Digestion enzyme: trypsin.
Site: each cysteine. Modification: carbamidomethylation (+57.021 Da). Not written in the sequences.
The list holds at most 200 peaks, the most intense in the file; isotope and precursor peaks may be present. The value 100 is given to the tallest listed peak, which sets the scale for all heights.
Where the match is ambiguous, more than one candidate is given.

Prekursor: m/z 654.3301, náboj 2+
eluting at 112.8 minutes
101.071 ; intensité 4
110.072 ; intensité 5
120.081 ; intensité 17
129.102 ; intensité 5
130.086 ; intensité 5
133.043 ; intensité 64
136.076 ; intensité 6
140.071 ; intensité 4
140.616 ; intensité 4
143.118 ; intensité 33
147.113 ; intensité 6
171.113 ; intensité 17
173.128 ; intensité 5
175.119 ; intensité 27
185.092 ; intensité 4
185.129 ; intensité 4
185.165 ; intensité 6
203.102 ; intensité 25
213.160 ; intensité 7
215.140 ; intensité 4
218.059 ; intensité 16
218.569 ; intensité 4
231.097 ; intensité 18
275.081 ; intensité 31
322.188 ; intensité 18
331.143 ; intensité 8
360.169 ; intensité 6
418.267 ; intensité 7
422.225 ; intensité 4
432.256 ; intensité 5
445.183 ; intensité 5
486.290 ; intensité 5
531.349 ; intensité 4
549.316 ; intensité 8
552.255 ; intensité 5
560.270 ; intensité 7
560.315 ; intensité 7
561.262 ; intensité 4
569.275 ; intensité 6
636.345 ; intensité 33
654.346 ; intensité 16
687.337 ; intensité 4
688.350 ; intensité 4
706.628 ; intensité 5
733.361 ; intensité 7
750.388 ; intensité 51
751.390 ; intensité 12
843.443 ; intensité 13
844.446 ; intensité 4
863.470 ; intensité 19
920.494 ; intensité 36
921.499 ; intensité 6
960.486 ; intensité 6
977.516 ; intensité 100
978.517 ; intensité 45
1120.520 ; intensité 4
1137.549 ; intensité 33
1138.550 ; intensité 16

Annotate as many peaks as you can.
y1 +R 175.12
y2 +F 322.19
y4 +NL 549.32
y5 +S 636.35
y6 +N 750.39
y7 +L 863.47
y8 +G 920.49
y9 +G 977.52
y10 +C 1137.55
y10++ 569.28
b2 +GL 171.11
b3 +C 331.14
b5 +GG 445.18
y6-NH3 733.36
y9-NH3 960.49
y10-NH3 1120.52
y10-H2O++ 560.27
a2 143.12
internal CG 218.06
internal CGG 275.08
imm(F) 120.08
imm(C(cam)) 133.04
y6 isotope 751.39
y8 isotope 921.50
y9 isotope 978.52
y10 isotope 1138.55

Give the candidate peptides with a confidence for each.
GLCGGLNSNLFR
Match probability: 0.99
Competing matches: n/a

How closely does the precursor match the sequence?
We calculate m/z 654.3299, so the error is +0.3 ppm.

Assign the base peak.
m/z: 977.516 | Ion: y9 | Description: the last 9 residues (GGLNSNLFR), charge 1+

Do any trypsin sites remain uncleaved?
Missed cleavages: none.